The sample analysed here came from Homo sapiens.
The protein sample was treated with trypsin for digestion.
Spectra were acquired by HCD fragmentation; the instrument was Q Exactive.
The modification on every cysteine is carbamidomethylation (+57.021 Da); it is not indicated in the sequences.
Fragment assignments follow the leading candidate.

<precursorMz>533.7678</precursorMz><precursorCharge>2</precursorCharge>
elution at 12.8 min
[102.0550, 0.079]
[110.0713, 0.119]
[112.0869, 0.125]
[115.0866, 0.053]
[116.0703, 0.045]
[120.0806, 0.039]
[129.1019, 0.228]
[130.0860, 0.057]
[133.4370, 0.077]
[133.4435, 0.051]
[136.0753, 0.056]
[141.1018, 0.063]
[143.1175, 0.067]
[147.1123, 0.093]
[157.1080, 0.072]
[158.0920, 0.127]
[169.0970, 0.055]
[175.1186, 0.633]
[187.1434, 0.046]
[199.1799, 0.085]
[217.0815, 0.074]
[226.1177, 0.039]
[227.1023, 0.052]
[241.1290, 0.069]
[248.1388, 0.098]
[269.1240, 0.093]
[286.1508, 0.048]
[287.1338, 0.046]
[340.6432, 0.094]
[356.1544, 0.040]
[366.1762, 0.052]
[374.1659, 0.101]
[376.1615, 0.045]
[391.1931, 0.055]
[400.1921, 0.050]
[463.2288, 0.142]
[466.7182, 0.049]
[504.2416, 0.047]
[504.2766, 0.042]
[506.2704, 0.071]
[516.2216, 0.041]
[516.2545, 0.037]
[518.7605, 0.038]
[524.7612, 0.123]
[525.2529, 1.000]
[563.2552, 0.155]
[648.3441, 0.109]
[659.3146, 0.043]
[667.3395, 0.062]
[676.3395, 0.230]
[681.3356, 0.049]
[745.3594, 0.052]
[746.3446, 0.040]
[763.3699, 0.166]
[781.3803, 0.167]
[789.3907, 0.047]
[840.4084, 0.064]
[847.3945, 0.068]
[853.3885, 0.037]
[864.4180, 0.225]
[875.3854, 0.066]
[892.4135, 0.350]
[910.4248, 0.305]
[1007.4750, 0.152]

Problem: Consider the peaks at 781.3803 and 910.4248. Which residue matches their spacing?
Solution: Between the peaks lies a gap of 129.0445, matching glutamate (E), for which the residue mass is 129.0426.

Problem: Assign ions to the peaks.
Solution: E immonium (102.0550) | R-NH3 immonium (112.0869) | Y immonium (136.0753) | y1-H2O (157.1080) | y1-NH3 (158.0920) | y1 (175.1186) | int SE (217.0815) | b2-NH3 (269.1240) | b2 (286.1508) | y2-NH3 (287.1338) | y3-NH3 (374.1659) | y3 (391.1931) | b3 (400.1921) | y4 (504.2766) | precursor-H2O^2 (524.7612) | precursor-NH3^2 (525.2529) | b4 (563.2552) | a5 (648.3441) | b5-NH3 (659.3146) | y5 (667.3395) | b5 (676.3395) | b6-H2O (745.3594) | b6-NH3 (746.3446) | b6 (763.3699) | y6 (781.3803) | a7 (864.4180) | b7-NH3 (875.3854) | b7 (892.4135) | y7 (910.4248)

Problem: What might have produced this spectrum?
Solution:
#1 RENYLSER - near certain

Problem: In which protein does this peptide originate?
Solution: Trafficking kinesin-binding protein 1 (TRAK1, Q9UPV9), residues 506 to 513.